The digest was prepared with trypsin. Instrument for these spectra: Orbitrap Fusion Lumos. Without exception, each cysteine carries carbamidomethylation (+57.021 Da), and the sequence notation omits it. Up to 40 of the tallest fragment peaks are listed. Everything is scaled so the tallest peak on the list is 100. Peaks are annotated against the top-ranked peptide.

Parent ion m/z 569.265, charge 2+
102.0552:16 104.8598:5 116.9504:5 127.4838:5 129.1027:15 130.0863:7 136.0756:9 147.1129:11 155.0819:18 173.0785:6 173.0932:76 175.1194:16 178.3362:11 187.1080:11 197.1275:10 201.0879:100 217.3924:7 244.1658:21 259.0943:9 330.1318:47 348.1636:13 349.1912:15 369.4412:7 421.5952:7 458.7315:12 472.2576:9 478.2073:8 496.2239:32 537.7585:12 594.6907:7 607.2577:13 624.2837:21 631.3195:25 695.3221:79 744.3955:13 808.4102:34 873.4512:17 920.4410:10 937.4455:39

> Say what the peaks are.
147.1129: y1, 349.1912: y2, 496.2239: y3, 624.2837: y4, 695.3221: y5, 348.1636: y5²⁺, 808.4102: y6, 937.4455: y7, 201.0879: b2, 330.1318: b3, 129.1027: y1-H2O, 130.0863: y1-NH3, 607.2577: y4-NH3, 631.3195: y5-CH4SO, 873.4512: y7-CH4SO, 173.0932: a2, 259.0943: int EE, 102.0552: E immonium

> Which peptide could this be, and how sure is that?
  AEELAQM(+15.99)W(+15.99)K - 0.90

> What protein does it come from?
Ropporin-1A (ROPN1, Q9HAT0), residues 87 to 95 (other genes whose proteins hold it: 1).

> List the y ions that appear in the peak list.
y1, y2, y3, y4, y5, y6 and y7.